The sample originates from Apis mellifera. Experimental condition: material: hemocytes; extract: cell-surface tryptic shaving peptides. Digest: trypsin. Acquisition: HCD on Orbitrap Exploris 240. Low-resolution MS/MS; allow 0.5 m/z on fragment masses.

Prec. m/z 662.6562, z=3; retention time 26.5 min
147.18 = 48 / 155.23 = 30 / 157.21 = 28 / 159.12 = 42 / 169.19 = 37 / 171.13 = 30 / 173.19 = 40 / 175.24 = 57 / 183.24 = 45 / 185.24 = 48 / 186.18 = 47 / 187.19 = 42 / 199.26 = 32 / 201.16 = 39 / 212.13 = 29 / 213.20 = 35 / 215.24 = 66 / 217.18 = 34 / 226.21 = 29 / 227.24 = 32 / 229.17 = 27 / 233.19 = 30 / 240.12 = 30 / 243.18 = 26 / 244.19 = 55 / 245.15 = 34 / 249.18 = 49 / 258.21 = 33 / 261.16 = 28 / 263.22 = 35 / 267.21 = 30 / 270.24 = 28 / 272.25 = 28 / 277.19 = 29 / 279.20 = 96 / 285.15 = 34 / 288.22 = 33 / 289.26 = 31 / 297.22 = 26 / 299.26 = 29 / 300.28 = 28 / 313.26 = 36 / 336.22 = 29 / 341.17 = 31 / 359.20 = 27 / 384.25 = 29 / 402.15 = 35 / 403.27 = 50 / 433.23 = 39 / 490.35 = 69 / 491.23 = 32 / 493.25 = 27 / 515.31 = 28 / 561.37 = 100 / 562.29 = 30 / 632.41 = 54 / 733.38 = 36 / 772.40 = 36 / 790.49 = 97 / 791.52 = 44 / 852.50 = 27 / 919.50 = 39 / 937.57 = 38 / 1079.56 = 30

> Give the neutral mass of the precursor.
Applying (m/z − 1.00728) × 3 yields 1984.947 Da.

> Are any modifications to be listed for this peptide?
Modifications to report: none.

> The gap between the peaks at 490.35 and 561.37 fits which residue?
Difference 71.02, in line with alanine (A) (residue mass 71.04).

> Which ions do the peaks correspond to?
y1 175.24, y2 289.26, y3 403.27, y4 490.35, y5 561.37, y6 632.41, y7 733.38, y9 937.57, b3 244.19, b6 515.31, y1-H2O 157.21, y2-NH3 272.25, b3-H2O 226.21, b4-H2O 313.26, b5-H2O 384.25, y8 or b9 790.49, y5 13C 562.29

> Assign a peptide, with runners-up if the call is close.
SGVSALSSTSTAFGTAASNNR
P(correct): 99%

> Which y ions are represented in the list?
y1, y2, y3, y4, y5, y6, y7 and y9.

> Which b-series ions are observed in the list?
b3 and b6.

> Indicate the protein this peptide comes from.
Phosphatidylinositol-binding clathrin assembly protein unc-11 isoform X1 (409435, A0A7M7GQW6), residues 314 to 334 (not unique: other genes encoding it, 1).

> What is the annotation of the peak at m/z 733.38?
The peak at m/z 733.38 is assigned to y7, which represents the last 7 residues (TAASNNR), charge 1+.